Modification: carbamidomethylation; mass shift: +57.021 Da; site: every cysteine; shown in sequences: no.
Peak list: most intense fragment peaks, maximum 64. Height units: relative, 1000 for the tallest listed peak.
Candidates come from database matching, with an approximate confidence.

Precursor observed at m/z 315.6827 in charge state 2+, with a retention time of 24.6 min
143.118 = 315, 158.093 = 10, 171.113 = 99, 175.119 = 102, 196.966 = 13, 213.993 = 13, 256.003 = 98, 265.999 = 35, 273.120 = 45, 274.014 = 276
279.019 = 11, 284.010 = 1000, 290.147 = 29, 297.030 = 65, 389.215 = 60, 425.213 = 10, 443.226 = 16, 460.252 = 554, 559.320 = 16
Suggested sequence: AVAVDR
Confidence: 0.99
PTMs: none | Precursor mass error: +1.9 ppm | Bonds covered: 5 of 5 | Precursor neutral mass: 629.351 Da
Fragment matches:
143.118 = 315 = a2, 158.093 = 10 = y1-NH3, 171.113 = 99 = b2, 175.119 = 102 = y1, 196.966 = 13 = unassigned, 213.993 = 13 = unassigned, 256.003 = 98 = unassigned, 265.999 = 35 = unassigned, 273.120 = 45 = y2-NH3, 274.014 = 276 = unassigned
279.019 = 11 = unassigned, 284.010 = 1000 = unassigned, 290.147 = 29 = y2, 297.030 = 65 = unassigned, 389.215 = 60 = y3, 425.213 = 10 = unassigned, 443.226 = 16 = y4-NH3, 460.252 = 554 = y4, 559.320 = 16 = y5

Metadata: The material is from Homo sapiens. For digestion, trypsin was used. Note that fragmentation was by HCD.